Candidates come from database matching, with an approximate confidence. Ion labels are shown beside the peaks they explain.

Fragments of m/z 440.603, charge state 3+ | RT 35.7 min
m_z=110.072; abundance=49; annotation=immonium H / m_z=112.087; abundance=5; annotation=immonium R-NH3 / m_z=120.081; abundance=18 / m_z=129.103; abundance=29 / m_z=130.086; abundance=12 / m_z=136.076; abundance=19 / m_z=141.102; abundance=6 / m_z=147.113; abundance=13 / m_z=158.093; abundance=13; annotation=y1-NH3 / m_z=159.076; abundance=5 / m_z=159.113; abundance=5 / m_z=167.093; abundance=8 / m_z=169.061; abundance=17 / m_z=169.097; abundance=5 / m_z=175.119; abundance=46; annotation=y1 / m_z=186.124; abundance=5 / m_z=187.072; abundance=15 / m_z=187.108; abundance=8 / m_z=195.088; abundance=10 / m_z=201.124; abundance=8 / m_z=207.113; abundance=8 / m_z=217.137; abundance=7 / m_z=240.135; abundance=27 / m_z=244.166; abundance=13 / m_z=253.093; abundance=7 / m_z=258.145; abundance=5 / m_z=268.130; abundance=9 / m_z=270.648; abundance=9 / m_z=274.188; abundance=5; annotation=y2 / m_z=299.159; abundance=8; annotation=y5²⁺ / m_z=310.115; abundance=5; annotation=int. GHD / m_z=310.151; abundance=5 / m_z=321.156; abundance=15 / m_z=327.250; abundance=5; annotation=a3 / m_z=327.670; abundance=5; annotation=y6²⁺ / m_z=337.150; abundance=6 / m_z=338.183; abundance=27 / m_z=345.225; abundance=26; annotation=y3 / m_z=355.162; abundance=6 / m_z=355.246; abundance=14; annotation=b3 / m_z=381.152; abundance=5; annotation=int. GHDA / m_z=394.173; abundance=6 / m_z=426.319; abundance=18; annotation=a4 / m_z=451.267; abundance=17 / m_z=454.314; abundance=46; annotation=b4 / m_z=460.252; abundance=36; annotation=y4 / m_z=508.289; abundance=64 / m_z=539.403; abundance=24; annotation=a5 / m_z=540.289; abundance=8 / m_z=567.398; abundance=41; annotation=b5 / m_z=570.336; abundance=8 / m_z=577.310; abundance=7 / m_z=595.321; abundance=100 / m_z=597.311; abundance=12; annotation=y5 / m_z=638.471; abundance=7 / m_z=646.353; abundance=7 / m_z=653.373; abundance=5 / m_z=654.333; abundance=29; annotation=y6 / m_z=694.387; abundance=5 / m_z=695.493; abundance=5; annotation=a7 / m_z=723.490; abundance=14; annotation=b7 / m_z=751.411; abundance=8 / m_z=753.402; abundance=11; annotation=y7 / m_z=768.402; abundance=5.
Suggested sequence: RVVVLVGHDAVR (very strong)
Mods: none
Molecular formula: C58H102N20O15
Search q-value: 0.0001
Protein: Cytochrome P450 2S1 (Cyp2s1, Q9DBX6)
Organism: Mus musculus
Neutral mass: 1318.787 Da
Order not fixed by the main ion series: R1-V3

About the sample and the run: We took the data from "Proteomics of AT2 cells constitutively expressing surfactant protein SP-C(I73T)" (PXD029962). Sample species: Mus musculus. Conditions of this sample: strain: C57BL/6J; material: isolated lung alveolar type 2 cells; genotype: Sftpc I73T knock-in (I73T/CreERT). Digestion was done with trypsin. Acquired on Q Exactive HF with HCD.